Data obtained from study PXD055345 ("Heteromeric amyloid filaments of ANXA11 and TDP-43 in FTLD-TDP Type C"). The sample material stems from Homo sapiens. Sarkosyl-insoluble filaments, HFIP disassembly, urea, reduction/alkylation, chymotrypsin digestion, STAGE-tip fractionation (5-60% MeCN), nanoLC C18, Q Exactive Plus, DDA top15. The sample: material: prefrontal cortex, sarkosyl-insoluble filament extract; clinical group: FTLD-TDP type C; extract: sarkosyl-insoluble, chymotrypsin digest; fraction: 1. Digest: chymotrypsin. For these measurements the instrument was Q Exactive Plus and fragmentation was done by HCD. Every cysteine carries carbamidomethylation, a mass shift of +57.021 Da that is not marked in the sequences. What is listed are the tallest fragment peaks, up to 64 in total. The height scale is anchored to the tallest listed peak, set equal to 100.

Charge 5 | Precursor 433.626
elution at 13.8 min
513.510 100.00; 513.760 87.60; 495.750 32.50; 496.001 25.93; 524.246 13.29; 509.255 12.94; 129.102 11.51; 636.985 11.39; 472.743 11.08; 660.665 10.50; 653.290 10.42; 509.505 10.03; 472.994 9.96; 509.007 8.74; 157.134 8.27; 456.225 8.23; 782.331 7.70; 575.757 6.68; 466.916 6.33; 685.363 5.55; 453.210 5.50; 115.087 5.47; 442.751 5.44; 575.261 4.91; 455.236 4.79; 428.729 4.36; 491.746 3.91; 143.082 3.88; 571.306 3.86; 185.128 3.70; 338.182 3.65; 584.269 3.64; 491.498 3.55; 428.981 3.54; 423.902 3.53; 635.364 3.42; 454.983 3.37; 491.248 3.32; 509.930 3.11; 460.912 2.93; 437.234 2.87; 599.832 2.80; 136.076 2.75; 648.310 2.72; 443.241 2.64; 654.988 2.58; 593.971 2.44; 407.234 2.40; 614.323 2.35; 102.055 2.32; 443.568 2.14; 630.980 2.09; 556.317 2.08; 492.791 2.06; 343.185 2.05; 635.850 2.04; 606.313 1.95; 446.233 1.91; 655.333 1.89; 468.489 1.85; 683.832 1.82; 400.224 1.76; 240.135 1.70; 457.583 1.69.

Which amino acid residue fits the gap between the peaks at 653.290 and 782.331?
Observed difference: 129.041. Matching residue: glutamate (E). Residue mass: 129.043.

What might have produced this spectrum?
#1 IAAERKEAKQEKEEADRY (99%)

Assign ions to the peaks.
  102.055 immonium E
  136.076 immonium Y
  157.134 a2
  185.128 b2
  338.182 y2
  453.210 y3
  456.225 y11(3+)
  524.246 y4
  571.306 b15(3+)
  575.261 y9-18(2+)
  575.757 y9-17(2+)
  584.269 y9(2+)
  593.971 y14(3+)
  636.985 y15(3+)
  648.310 y10(2+)
  653.290 y5
  660.665 y16(3+)
  683.832 y11(2+)
  782.331 y6

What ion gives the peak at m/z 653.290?
m/z 653.290 corresponds to y5, i.e. the last 5 residues (EADRY), charge 1+.